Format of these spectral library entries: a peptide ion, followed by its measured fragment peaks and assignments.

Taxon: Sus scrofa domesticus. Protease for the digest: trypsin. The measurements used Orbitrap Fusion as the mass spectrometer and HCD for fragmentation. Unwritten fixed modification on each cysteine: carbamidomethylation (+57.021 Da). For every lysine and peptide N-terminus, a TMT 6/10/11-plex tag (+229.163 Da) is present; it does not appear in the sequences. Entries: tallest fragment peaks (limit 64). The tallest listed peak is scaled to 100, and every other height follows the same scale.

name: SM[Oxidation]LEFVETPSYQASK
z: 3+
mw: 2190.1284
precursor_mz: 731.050
• (110.071,17)
• (115.086,6)
• (120.081,28) "immonium F"
• (136.076,39) "immonium Y"
• (157.097,9) "int. PS-CO"
• (167.081,12) "int. PS-H2O"
• (173.491,29)
• (175.119,21)
• (181.097,7) "int. TP-H2O"
• (185.092,15) "int. PS"
• (199.107,6) "int. TP"
• (213.087,9)
• (226.118,13)
• (229.118,6) "int. VE"
• (230.170,100) "whole tag"
• (248.180,36)
• (292.129,6) "int. YQ"
• (315.259,14)
• (330.144,6)
• (343.254,22)
• (353.685,7)
• (354.178,9)
• (376.275,53) "y1"
• (440.781,20)
• (463.307,58) "y2"
• (464.239,13) "b2"
• (473.328,12)
• (476.213,7) "int. PSYQ"
• (505.278,7) "y7++"
• (513.324,6) "b3-CH4SO"
• (514.318,6)
• (534.344,68) "y3"
• (577.321,11) "b3"
• (590.349,6)
• (642.365,22) "b4-CH4SO"
• (645.375,10) "y4-NH3"
• (662.402,26) "y4"
• (677.381,6)
• (679.310,8)
• (700.401,31)
• (706.362,48) "b4"
• (710.948,7)
• (722.892,6)
• (723.433,7)
• (724.360,35)
• (734.403,8)
• (755.478,7)
• (761.439,6)
• (789.432,20) "b5-CH4SO"
• (807.452,10) "y5-H2O"
• (823.428,10)
• (825.457,15) "y5"
• (835.448,22)
• (853.430,48) "b5"
• (888.499,14) "b6-CH4SO"
• (912.497,13) "y6"
• (952.496,17) "b6"
• (986.494,10)
• (1009.547,32) "y7"
• (1017.540,19) "b7-CH4SO"
• (1081.540,15) "b7"
• (1118.687,10)
• (1119.590,6)
• (1182.587,7) "b8"
Confidence: confident

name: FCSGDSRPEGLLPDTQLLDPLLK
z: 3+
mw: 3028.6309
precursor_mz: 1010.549
• (120.081,11) "immonium F"
• (173.490,47)
• (173.500,16)
• (175.119,14)
• (183.149,7) "int. LP-CO"
• (188.160,5)
• (211.144,6) "int. LP"
• (213.087,6) "int. PD"
• (226.118,10)
• (230.170,83) "whole tag"
• (248.180,17)
• (284.123,6) "int. PEG"
• (300.155,5) "int. EGL"
• (343.253,7)
• (349.243,6) "a1"
• (376.275,62) "y1"
• (377.238,6) "b1"
• (387.270,10)
• (439.255,5) "int. LLPD"
• (447.312,6)
• (473.327,7)
• (473.785,5)
• (489.359,23) "y2"
• (505.317,12)
• (573.332,7)
• (574.413,5)
• (578.859,6)
• (602.445,6) "y3"
• (618.405,7)
• (699.496,100) "y4"
• (704.849,7)
• (705.433,7)
• (761.392,6)
• (765.414,8)
• (774.888,13) "b12++"
• (792.462,7)
• (796.349,32) "b5"
• (801.437,5)
• (809.958,6)
• (810.459,21)
• (814.524,12) "y5"
• (836.449,7)
• (860.484,8)
• (860.983,10)
• (879.499,7)
• (880.925,37) "b14++"
• (901.509,6)
• (927.605,6) "y6"
• (949.535,10)
• (965.496,6)
• (966.523,19)
• (994.026,7)
• (995.479,21) "b16++"
• (1004.548,5) "precursor-H2O+++"
• (1022.455,5) "b7-NH3"
• (1037.563,10)
• (1052.020,7) "b17++"
• (1064.562,8)
• (1074.518,5)
• (1108.579,5)
• (1109.585,6)
• (1117.657,6) "y18++"
• (1166.075,24) "b19++"
• (1438.255,9)
Confidence: confident